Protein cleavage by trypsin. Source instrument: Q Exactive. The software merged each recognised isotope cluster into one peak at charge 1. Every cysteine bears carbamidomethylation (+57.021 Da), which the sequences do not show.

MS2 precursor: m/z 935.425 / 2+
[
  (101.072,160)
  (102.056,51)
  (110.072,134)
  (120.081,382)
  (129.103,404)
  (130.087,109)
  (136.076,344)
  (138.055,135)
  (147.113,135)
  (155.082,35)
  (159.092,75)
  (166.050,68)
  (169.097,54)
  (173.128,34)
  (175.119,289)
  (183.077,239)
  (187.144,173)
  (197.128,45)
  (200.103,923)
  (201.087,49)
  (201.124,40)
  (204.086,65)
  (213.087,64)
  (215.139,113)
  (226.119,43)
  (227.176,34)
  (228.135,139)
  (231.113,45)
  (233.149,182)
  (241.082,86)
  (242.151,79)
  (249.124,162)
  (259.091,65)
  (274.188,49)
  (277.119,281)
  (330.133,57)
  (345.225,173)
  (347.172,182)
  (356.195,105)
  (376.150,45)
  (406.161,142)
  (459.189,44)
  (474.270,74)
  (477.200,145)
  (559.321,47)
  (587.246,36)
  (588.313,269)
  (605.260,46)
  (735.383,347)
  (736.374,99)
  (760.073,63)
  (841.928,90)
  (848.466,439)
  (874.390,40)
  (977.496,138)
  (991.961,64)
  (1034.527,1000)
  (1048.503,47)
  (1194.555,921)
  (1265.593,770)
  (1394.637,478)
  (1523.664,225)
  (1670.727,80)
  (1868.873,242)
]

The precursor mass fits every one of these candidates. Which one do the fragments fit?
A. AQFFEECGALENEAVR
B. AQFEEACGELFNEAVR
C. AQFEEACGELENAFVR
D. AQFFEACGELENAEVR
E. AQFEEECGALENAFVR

AQFEEACGELFNEAVR, listed as B. How many b and y ions does each candidate match? 9 for A, 17 for B, 14 for C, 8 for D and 11 for E.

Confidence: confident
Peak identities:
1034.527	y9
200.103	b2
1194.555	y10
1265.593	y11
1394.637	y12
848.466	y7
120.081	immonium F
735.383	y6
175.119	y1
277.119	internal-FE
588.313	y5
183.077	b2-NH3
1523.664	y13
347.172	b3
345.225	y3
249.124	internal-FE-CO
101.072	immonium Q
477.200	internal-FEEA
406.161	internal-FEE
977.496	y8
241.082	internal-EE-H2O
1670.727	y14
474.270	y4
259.091	internal-EE
102.056	immonium E
201.087	internal-EA
274.188	y2
605.260	b5
459.189	b4-NH3
587.246	b5-H2O